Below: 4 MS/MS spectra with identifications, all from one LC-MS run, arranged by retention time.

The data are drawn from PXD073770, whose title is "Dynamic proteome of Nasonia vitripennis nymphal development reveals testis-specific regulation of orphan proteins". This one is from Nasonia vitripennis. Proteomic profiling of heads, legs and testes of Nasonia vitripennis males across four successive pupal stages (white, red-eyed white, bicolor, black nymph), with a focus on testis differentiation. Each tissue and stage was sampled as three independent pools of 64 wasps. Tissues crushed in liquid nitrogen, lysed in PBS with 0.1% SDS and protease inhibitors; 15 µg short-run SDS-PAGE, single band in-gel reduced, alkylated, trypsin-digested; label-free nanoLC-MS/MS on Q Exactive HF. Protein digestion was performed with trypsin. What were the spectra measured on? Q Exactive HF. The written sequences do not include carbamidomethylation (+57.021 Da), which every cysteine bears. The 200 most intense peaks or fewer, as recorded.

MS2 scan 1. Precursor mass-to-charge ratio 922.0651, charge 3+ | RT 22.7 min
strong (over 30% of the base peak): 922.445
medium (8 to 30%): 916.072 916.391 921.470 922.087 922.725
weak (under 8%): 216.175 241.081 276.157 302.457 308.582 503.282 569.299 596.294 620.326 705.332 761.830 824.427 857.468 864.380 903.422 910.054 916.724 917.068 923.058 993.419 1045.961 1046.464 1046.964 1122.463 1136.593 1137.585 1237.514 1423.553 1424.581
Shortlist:
- EEDDGKPKVEDVGEDEEEDTDKEK 90%
Stretches of unproven order: E1-K6, P7-D11, G13-E14, E18-D19, T20-K22, E23-K24
Peak assignments: [(241.08, "b_2-18"), (276.16, "y_2"), (620.33, "y_5"), (761.83, "y_13^2+"), (864.38, "y_7"), (916.07, "precursor-18^3+"), (916.39, "precursor-17^3+"), (916.72, "precursor-17^3+ isotope"), (993.42, "y_8"), (1045.96, "y_18^2+"), (1046.46, "y_18^2+ isotope"), (1046.96, "y_18^2+ 2nd isotope"), (1122.46, "y_9"), (1237.51, "y_10"), (1423.55, "y_12")]

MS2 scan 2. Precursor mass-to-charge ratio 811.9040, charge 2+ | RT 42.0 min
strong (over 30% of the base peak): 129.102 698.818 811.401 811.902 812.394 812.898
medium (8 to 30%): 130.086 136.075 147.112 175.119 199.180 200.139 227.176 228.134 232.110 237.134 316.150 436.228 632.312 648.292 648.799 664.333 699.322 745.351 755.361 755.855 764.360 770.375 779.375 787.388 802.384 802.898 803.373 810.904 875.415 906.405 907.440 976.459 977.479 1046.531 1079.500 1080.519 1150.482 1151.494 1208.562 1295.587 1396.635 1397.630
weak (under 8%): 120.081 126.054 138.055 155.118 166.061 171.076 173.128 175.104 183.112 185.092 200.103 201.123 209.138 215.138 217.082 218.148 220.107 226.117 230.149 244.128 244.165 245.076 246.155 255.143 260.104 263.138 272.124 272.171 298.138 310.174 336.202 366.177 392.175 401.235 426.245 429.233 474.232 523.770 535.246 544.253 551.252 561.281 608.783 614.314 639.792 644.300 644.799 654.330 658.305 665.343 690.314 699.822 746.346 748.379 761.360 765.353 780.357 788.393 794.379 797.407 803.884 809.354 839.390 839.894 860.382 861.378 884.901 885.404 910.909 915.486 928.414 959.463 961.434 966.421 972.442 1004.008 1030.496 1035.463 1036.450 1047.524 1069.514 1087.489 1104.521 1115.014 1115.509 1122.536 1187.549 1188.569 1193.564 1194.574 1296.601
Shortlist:
- ILTSEGDKDIDFNR 99%
Stretches of unproven order: G6-K8, F12-N13
Peak assignments: [(120.08, "imm(F)"), (175.12, "y_1"), (199.18, "a_2"), (227.18, "b_2"), (436.23, "y_3"), (551.25, "y_4"), (639.79, "y_11-17^2+"), (648.29, "y_11^2+"), (648.80, "y_11^2+ isotope"), (664.33, "y_5"), (690.31, "y_12-17^2+"), (698.82, "y_12^2+"), (699.32, "y_12^2+ isotope"), (699.82, "y_12^2+ 2nd isotope"), (755.36, "y_13^2+"), (761.36, "y_6-18"), (779.38, "y_6"), (802.90, "precursor-18^2+"), (811.90, "precursor^2+"), (959.46, "b_9"), (1079.50, "y_9"), (1208.56, "y_10"), (1295.59, "y_11"), (1296.60, "y_11 isotope"), (1396.64, "y_12"), (1397.63, "y_12 isotope")]
Likely co-fragmented peptide: LSDLYDKGNALCPR, 2+, precursor 811.40. Ions: b_2 201.12, y_2 272.17, b_3 316.15, b_4 429.23, y_7 787.39, y_8 915.49, y_10 1193.56

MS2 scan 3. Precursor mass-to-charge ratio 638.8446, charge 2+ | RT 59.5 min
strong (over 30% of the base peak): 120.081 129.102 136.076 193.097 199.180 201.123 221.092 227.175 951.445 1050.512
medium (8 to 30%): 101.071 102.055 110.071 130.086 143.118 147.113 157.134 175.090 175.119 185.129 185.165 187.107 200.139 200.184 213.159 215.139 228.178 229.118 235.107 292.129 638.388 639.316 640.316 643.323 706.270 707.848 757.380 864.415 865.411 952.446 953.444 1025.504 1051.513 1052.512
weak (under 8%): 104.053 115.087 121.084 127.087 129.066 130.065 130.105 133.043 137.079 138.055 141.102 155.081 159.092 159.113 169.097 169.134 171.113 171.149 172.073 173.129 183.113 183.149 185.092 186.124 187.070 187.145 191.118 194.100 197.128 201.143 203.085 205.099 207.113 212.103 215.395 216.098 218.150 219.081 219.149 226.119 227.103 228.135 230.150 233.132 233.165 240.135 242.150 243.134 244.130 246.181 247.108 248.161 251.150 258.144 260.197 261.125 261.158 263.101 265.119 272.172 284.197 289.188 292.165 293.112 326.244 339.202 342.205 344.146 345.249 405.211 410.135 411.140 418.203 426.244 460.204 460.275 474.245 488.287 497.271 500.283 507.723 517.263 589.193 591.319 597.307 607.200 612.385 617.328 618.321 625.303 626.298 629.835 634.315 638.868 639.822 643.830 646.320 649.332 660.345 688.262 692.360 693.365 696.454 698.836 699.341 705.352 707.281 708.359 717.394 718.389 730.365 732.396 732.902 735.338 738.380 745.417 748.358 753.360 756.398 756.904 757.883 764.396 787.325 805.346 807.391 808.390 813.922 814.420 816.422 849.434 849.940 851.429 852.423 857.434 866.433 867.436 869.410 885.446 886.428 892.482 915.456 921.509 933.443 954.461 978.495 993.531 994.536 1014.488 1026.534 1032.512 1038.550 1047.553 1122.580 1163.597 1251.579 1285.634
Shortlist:
- LLVSGDTMDVVK 99%
Stretches of unproven order: none
Peak assignments: [(104.05, "imm(M)"), (129.10, "y_1-18"), (130.09, "y_1-17"), (130.11, "y_1-18 isotope"), (147.11, "y_1"), (199.18, "a_2"), (200.18, "a_2 isotope"), (226.12, "VSG-18 internal"), (227.18, "b_2"), (228.18, "b_2 isotope"), (244.13, "VSG internal"), (246.18, "y_2"), (326.24, "b_3"), (345.25, "y_3"), (460.28, "y_4"), (591.32, "y_5"), (629.84, "precursor-18^2+"), (692.36, "y_6"), (693.37, "y_6 isotope"), (807.39, "y_7"), (808.39, "y_7 isotope"), (864.42, "y_8"), (865.41, "y_8 isotope"), (951.45, "y_9"), (952.45, "y_9 isotope"), (953.44, "y_9 2nd isotope"), (1050.51, "y_10"), (1051.51, "y_10 isotope"), (1052.51, "y_10 2nd isotope"), (1163.60, "y_11")]

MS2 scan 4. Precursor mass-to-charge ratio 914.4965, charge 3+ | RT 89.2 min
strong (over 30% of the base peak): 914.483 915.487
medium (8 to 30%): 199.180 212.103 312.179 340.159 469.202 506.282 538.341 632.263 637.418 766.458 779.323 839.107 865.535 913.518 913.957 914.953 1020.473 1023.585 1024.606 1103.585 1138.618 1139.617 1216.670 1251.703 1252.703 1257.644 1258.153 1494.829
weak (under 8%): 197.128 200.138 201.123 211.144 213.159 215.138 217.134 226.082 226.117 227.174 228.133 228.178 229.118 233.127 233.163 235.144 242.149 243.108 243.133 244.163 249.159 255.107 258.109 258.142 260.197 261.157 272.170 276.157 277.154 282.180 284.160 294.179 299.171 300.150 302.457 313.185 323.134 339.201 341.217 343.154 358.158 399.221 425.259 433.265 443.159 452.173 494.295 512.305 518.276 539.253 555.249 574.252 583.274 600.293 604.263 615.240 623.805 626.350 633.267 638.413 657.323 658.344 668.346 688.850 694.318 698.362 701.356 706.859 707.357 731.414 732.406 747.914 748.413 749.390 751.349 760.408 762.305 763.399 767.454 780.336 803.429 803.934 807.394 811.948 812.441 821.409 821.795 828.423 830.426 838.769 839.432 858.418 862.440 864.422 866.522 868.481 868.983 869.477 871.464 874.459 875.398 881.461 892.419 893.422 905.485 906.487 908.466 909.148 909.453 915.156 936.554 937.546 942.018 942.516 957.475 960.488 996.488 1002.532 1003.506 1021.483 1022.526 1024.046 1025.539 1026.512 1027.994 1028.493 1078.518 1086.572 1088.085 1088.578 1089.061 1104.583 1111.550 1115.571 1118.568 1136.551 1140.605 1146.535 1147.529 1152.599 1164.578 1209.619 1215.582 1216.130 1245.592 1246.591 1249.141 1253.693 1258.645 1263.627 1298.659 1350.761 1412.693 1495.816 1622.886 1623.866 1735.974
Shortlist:
- TPLSLWKEDLDNLLTELNKIEEK 85%
- TLPSLWKEDLDNLLTELNKIEEK 5%
Stretches of unproven order: T1-S4, K7-D11, E16-L17, N18-K19, I20-E21, E22-K23
Peak assignments under the best match: [(258.14, "y_2-18"), (276.16, "y_2"), (294.18, "b_3-18"), (399.22, "b_4"), (494.30, "b_5-18"), (512.31, "b_5"), (518.28, "y_4"), (706.86, "b_12^2+"), (707.36, "b_12^2+ isotope"), (760.41, "y_6"), (763.40, "b_13^2+"), (908.47, "precursor-18^3+"), (914.48, "precursor^3+"), (1002.53, "y_8"), (1022.53, "y_17^2+"), (1086.57, "y_9-17"), (1103.59, "y_9"), (1104.58, "y_9 isotope"), (1115.57, "y_18^2+"), (1216.67, "y_10"), (1298.66, "b_11"), (1412.69, "b_12")]
Likely co-fragmented peptide: IIPNQEYFLQGSVLDSAVEVLLHR, 3+, precursor 914.16. Ions: b_2 227.17, y_3 425.26, y_4 538.34, y_8 936.55, y_9 1023.59, y_10 1138.62, y_11 1251.70, y_12 1350.76